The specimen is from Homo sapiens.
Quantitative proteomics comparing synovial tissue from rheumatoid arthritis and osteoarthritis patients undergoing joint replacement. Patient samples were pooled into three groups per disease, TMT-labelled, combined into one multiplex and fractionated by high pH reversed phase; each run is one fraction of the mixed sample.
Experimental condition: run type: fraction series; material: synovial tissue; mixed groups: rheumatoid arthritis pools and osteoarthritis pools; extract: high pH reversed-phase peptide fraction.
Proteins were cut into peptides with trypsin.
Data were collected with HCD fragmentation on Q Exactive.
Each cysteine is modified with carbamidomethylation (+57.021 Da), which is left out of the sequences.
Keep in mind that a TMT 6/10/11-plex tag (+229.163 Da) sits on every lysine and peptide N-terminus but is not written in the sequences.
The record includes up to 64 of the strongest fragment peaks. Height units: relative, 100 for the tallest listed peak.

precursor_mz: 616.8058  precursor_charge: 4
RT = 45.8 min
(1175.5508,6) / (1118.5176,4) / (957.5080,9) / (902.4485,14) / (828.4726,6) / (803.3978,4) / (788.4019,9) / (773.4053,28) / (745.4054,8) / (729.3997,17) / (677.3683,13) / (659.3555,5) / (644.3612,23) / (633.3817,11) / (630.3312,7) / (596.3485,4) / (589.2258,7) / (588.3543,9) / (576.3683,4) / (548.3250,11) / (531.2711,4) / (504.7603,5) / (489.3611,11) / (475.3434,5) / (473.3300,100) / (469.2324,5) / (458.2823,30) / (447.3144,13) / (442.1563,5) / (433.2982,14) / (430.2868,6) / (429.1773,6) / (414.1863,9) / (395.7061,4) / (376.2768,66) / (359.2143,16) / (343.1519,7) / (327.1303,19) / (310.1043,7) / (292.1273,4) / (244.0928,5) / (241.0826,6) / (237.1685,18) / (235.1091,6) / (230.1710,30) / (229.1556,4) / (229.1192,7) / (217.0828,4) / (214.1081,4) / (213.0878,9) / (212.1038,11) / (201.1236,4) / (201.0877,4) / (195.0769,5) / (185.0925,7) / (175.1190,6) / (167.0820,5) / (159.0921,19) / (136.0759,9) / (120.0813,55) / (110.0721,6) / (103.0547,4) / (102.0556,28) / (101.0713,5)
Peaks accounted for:
- y2, 473.3300
- y1, 376.2768
- imm(F), 120.0813
- b2, 458.2823
- whole tag, 230.1710
- imm(E), 102.0556
- b4, 773.4053
- b3, 644.3612
- imm(W), 159.0921
- internal DPN, 327.1303
- y2^2, 237.1685
- b1, 359.2143
- b5, 902.4485
- internal PN, 212.1038
- y3, 588.3543
- internal DP, 213.0878
- a4, 745.4054
- internal PNDFD, 589.2258
- internal DP-CO, 185.0925
- internal LD, 229.1192
- a2, 430.2868
- b8, 1175.5508
- internal DPND, 442.1563
- internal LD-CO, 201.1236
- b7, 1118.5176
- internal TD, 217.0828
Candidate peptides:
1. EVWEETDGLDPNDFDPK, probability 99%
Modified residues: only the fixed ones
Elemental formula: C104[13C]8H164N22[15N]2O38
Monoisotopic mass: 2463.1847 Da
Backbone bonds with an ion: 10 of 16
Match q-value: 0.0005
Protein match: Nucleobindin-2 (NUCB2, P80303)
Species: Homo sapiens